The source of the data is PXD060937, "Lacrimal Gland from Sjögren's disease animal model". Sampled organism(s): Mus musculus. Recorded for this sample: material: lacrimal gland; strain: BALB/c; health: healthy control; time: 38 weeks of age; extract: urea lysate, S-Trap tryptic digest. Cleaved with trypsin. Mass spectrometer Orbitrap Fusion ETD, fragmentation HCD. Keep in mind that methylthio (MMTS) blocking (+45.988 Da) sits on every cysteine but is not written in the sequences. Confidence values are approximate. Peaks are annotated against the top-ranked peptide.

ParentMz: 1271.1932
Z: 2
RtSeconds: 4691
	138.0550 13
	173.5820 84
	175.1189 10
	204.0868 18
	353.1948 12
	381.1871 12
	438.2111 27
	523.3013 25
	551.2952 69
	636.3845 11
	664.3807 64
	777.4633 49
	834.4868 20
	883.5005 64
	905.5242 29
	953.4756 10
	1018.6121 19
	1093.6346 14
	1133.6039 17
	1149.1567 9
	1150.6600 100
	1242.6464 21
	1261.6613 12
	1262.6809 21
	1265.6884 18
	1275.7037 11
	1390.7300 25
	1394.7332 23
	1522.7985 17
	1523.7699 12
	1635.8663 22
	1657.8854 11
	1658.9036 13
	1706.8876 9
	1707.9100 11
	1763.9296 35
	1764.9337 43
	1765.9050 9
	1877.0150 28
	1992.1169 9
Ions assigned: y1+ 175.1189 | y8+ 883.5005 | y10+ 1093.6346 | y11+ 1150.6600 | y12+ 1265.6884 | y13+ 1394.7332 | y14+ 1522.7985 | y15+ 1635.8663 | y16+ 1706.8876 | y17+ 1763.9296 | y18+ 1877.0150 | b4+ 381.1871 | b5+ 438.2111 | b6+ 551.2952 | b7+ 664.3807 | b8+ 777.4633 | b9+ 834.4868 | b10+ 905.5242 | b11+ 1018.6121 | b13+ 1275.7037 | b14+ 1390.7300 | b17+ 1657.8854 | a4+ 353.1948 | a6+ 523.3013 | a7+ 636.3845 | y17+ isotope 1764.9337
Top hit: AATHGLILGALQEDGPLPGELAQLR with an M+1 precursor [high]
Calculated mass: 2539.3758 Da; Matched intensity: 75%; Backbone bonds with an ion: 14 of 24; Observed mass: 2540.372 Da (M+1 peak); Residues whose order the peaks leave open: A1-H4, P16-L17, P18-L24